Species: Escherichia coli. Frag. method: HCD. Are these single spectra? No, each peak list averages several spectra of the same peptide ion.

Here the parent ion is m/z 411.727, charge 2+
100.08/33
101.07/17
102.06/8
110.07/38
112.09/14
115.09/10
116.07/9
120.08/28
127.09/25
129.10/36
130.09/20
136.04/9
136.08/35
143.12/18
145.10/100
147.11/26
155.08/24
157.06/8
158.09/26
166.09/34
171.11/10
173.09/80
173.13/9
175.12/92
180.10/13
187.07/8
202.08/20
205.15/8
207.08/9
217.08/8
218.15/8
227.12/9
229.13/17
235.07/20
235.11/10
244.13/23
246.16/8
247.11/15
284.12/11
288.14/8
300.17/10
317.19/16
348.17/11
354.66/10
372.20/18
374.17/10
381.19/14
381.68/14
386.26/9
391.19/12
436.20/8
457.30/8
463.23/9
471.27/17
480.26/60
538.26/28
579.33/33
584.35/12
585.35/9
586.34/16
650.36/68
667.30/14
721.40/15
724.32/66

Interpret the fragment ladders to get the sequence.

Precursor m/z 411.727 at 2+ works out to 821.439 Da neutral mass.

Start at 19.018 (water plus a proton) and follow the y series from the C-terminus:
y1 175.12: +156.10 = R
y2 246.16: +71.04 = A
y3 317.19: +71.03 = A
y4 480.26: +163.07 = Y
y5 579.33: +99.07 = V
y6 650.36: +71.03 = A
y7 721.40: +71.04 = A
Step from the final y ion to the whole peptide (MH+): 101.05 = T

b series read N-terminus first; origin at a proton (1.007):
b2 173.09: +172.08 = possibly A + T
b3 244.13: +71.04 = A

Calculated mass 821.440 Da; matched peptide TAAVYAAR.

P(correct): 99%
Labelled peaks:
m/z 145.10: a2
m/z 175.12: y1
m/z 173.09: b2
m/z 650.36: y6
m/z 480.26: y4
m/z 136.08: immonium Y
m/z 579.33: y5
m/z 158.09: y1-NH3
m/z 155.08: b2-H2O
m/z 244.13: b3
m/z 143.12: internal AV-CO
m/z 229.13: y2-NH3
m/z 317.19: y3
m/z 721.40: y7
m/z 112.09: immonium R-NH3
m/z 235.11: internal YA
m/z 300.17: y3-NH3
m/z 171.11: internal AV
m/z 463.23: y4-NH3
m/z 246.16: y2